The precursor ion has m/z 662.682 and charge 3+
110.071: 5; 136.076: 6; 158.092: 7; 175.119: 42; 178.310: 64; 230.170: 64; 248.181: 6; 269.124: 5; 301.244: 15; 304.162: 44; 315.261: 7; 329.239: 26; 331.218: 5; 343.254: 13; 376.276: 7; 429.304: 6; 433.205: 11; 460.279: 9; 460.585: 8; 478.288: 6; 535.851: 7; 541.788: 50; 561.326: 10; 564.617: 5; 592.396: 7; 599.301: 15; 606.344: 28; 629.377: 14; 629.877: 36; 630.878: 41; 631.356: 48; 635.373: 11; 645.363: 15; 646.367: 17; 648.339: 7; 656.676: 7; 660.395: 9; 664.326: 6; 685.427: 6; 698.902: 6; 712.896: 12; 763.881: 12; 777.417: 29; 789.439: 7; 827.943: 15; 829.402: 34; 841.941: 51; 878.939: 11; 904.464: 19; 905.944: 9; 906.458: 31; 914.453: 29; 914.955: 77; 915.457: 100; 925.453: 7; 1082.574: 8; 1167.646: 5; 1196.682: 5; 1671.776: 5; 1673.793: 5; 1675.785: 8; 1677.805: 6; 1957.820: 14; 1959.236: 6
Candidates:
- (+229.16)-VMTVEDK(+229.16)YEEER (99%)
Backbone bonds with an ion: 10 of 11 | Residues the ladder does not order: K7-Y8
Peaks accounted for: 175.119 -> y1, 304.162 -> y2, 433.205 -> y3, 1082.574 -> y6, 541.788 -> y6++, 599.301 -> y7++, 763.881 -> y10++, 829.402 -> y11++, 329.239 -> b1, 460.279 -> b2, 561.326 -> b3, 660.395 -> b4, 789.439 -> b5, 904.464 -> b6, 712.896 -> b8++, 777.417 -> b9++, 841.941 -> b10++, 906.458 -> b11++, 158.092 -> y1-NH3, 301.244 -> a1, 656.676 -> precursor-H2O+++, 136.076 -> immonium Y, 230.170 -> intact tag

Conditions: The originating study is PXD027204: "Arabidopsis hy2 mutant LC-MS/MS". The sample under study is from Arabidopsis thaliana. Sample details: strain: Col-4; material: seedlings; genotype: wild type; medium: half-strength Murashige and Skoog, 1% sucrose, agar; fraction: 5. Proteins were proteolysed with trypsin. Spectra were acquired by HCD fragmentation; the instrument was Orbitrap Fusion Lumos.